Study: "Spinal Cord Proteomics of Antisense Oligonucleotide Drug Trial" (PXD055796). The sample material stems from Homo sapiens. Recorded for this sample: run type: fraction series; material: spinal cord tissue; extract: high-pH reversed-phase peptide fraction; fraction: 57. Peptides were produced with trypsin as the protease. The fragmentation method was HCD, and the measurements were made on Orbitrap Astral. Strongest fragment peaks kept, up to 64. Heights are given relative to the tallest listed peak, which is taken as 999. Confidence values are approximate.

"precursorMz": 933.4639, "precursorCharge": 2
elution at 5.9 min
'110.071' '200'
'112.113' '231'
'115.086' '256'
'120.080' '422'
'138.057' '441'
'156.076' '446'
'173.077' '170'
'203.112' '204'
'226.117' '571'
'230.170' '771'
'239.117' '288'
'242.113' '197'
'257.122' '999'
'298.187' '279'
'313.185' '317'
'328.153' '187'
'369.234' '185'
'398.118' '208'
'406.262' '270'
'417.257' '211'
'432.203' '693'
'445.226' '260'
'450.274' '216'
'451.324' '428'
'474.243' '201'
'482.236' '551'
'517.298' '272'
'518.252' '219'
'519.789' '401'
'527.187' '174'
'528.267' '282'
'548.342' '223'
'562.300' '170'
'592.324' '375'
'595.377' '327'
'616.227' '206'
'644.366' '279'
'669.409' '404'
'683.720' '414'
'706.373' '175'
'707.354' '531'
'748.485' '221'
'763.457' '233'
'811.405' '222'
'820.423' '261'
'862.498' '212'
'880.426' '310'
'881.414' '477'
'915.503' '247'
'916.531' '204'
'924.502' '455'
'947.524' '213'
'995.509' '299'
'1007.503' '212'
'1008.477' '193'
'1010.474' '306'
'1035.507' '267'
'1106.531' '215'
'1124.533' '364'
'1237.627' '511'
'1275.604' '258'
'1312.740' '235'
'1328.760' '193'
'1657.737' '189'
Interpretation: (+304.21)-TEGDSSATALFPQTH (firm, 99%)
Calculated mass: 1864.9128 Da
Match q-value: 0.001
Species: Homo sapiens
Ion assignments: H immonium (110.071) | F immonium (120.080) | y1 (156.076) | y2-H2O (239.117) | y2 (257.122) | b1 (406.262) | y4 (482.236) | b2-H2O (517.298) | y10-NH3^2 (528.267) | b3 (592.324) | b4 (707.354) | b6 (881.414) | b8-H2O (1035.507) | b9-H2O (1106.531) | b9 (1124.533) | b10 (1237.627)